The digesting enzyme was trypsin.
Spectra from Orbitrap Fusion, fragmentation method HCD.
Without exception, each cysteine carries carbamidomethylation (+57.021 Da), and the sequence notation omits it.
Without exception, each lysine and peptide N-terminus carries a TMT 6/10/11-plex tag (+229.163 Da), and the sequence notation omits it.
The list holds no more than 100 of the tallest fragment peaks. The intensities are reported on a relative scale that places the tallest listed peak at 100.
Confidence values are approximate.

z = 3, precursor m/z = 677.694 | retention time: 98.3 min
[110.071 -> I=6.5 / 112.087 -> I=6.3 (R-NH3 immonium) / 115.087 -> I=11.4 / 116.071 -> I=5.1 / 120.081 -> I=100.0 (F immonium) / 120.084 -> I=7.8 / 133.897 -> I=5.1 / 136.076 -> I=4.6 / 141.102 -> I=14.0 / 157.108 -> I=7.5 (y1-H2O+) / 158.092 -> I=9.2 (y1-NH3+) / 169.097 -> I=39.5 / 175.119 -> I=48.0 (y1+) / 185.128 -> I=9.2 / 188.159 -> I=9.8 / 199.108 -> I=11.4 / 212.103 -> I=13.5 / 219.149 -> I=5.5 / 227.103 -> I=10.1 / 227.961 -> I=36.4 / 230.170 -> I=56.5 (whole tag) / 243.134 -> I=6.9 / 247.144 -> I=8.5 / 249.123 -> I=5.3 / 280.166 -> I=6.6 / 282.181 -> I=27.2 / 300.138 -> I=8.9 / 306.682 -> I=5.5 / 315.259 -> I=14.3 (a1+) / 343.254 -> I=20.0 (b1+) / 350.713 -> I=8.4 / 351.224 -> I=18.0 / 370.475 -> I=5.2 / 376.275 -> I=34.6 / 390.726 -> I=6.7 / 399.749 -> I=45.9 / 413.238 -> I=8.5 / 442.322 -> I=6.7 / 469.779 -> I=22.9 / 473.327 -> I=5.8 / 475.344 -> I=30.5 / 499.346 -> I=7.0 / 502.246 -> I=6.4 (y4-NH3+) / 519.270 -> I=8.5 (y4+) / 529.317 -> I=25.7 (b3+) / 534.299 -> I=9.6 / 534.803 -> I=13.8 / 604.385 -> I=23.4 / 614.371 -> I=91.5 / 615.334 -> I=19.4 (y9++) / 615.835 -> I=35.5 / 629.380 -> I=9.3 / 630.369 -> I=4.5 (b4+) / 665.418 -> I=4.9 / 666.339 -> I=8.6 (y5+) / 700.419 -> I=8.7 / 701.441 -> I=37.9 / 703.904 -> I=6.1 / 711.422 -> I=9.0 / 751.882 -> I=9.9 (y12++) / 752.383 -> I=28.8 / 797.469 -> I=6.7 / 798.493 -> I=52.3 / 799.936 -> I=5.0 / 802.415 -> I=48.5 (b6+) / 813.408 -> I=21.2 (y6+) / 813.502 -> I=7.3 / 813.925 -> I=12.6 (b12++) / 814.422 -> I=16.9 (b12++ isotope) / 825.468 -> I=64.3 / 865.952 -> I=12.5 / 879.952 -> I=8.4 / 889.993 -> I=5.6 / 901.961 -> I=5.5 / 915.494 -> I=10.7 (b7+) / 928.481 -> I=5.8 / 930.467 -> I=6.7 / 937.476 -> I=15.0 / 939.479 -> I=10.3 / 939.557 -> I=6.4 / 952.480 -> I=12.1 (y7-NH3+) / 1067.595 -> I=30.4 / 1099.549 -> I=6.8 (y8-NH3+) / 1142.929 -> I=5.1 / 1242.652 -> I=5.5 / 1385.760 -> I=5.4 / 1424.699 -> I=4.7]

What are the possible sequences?
  LADTGDLFRFFNMVR: very strong